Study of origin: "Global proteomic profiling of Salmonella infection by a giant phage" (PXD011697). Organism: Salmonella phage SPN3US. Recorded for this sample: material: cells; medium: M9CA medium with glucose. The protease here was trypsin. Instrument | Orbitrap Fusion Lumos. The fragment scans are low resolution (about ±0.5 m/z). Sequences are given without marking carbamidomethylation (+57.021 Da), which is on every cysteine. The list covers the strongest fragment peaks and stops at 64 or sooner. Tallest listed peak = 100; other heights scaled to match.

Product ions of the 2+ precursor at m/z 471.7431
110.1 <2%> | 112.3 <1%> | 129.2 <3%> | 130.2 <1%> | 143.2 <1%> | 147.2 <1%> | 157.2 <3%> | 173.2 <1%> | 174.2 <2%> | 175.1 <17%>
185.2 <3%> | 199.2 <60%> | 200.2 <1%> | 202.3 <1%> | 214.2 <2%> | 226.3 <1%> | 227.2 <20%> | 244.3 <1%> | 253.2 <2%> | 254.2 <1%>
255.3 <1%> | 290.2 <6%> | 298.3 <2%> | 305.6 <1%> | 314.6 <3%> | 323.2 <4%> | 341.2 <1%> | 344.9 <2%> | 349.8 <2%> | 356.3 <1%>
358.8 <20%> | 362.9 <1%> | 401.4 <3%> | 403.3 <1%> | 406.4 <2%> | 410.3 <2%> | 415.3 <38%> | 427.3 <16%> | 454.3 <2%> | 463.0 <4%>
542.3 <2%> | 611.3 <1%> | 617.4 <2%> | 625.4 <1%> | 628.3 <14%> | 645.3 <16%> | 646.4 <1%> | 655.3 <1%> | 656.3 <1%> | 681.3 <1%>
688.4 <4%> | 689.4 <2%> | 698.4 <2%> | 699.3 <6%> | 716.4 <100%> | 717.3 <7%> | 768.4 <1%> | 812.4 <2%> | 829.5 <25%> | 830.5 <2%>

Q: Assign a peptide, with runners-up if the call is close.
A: {"LLAW[Dioxidation]HDR": "90%"}

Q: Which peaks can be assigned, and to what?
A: 716.4 = y5, 199.2 = a2, 415.3 = y6²⁺, 829.5 = y6, 358.8 = y5²⁺, 227.2 = b2, 175.1 = y1, 645.3 = y4, 427.3 = y3, 628.3 = y4-NH3, 717.3 = y5 M+1, 290.2 = y2, 699.3 = y5-NH3, 323.2 = y4²⁺, 463.0 = p-H2O²⁺, 157.2 = y1-H2O, 298.3 = b3, 410.3 = y3-NH3, 698.4 = y5-H2O, 110.1 = immonium H, 406.4 = y6-H2O²⁺, 349.8 = y5-H2O²⁺, 830.5 = y6 M+1, 646.4 = y4 M+1

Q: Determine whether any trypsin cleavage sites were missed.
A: Zero missed sites.

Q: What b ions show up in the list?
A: b2 and b3.

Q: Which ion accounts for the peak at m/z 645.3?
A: The peak at m/z 645.3 is y4: the last 4 residues (WHDR), charge 1+.